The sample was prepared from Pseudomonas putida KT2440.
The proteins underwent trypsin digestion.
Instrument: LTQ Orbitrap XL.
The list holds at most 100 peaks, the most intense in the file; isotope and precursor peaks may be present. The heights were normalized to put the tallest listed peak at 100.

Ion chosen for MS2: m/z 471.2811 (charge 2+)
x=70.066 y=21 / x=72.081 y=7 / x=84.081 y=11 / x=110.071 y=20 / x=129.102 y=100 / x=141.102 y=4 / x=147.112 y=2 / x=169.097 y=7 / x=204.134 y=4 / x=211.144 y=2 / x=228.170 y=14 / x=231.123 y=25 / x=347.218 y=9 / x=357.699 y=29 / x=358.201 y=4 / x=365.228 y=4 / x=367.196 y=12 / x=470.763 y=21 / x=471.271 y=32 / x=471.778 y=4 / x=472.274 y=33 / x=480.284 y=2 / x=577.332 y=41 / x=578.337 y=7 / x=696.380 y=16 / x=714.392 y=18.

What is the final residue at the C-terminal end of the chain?
K, that is, lysine.

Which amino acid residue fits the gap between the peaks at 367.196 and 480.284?
Here the gap is 113.088, a match for leucine or isoleucine (L/I) with its residue mass of 113.084.

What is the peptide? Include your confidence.
1. VKHPIYGK (very high)

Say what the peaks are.
m/z 70.066: imm. P
m/z 72.081: imm. V
m/z 84.081: imm. K-NH3
m/z 110.071: imm. H
m/z 129.102: y1-H2O
m/z 147.112: y1
m/z 204.134: y2
m/z 211.144: b2-NH3
m/z 228.170: b2
m/z 347.218: b3-H2O
m/z 357.699: y6^2+
m/z 358.201: y6^2+ iso1
m/z 365.228: b3
m/z 367.196: y3
m/z 480.284: y4
m/z 577.332: y5
m/z 578.337: y5 iso1
m/z 714.392: y6

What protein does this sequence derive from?
Small ribosomal subunit protein uS17 (rpsQ, Q88QM6), residues 32 to 39.